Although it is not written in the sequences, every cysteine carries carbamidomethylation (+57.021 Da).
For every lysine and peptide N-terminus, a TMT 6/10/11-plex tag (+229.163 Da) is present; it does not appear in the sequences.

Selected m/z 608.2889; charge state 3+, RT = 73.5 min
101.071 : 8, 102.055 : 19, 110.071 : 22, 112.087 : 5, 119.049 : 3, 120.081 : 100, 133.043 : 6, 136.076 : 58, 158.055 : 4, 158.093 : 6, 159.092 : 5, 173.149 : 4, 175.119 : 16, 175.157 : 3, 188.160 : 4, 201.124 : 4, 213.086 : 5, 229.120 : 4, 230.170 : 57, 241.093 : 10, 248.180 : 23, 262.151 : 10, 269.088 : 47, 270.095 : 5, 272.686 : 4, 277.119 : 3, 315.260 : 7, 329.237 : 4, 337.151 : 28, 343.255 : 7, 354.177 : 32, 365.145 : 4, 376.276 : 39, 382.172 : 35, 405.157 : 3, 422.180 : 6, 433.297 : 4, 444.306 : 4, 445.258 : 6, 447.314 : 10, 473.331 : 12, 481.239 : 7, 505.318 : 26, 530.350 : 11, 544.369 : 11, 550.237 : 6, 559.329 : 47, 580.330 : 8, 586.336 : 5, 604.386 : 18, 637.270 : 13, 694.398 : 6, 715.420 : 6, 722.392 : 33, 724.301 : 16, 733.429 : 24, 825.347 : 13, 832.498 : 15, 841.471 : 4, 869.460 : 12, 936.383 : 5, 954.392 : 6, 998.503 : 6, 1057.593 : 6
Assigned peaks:
101.07 → imm Q
102.06 → imm E
112.09 → imm R-NH3
120.08 → imm F
133.04 → imm C(cam)
136.08 → imm Y
158.09 → y1-NH3
175.12 → y1
230.17 → tag ion
262.15 → y2
315.26 → a1
343.26 → b1
405.16 → y3-NH3
422.18 → y3
444.31 → b2
550.24 → y4
559.33 → b3
637.27 → y5
694.40 → a4
722.39 → b4
724.30 → y6
825.35 → y7
841.47 → a5
869.46 → b5
936.38 → y8-H2O
954.39 → y8
998.50 → b6
Suggested sequence: ITDYFETSSQCSR
Confidence in the match: secure
Other candidates: -
Chemical formula: C74[13C]4H120N19[15N]O28S
Theoretical neutral mass: 1821.8406 Da
Mass error: +2.3 ppm
Cleavages seen: 12 of 12
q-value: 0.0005
Order not fixed by the main ion series: none

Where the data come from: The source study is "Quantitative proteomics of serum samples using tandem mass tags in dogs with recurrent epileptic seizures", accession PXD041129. organism=Canis lupus. For digestion, trypsin was used. The mass spectrometer used for acquisition was Q Exactive.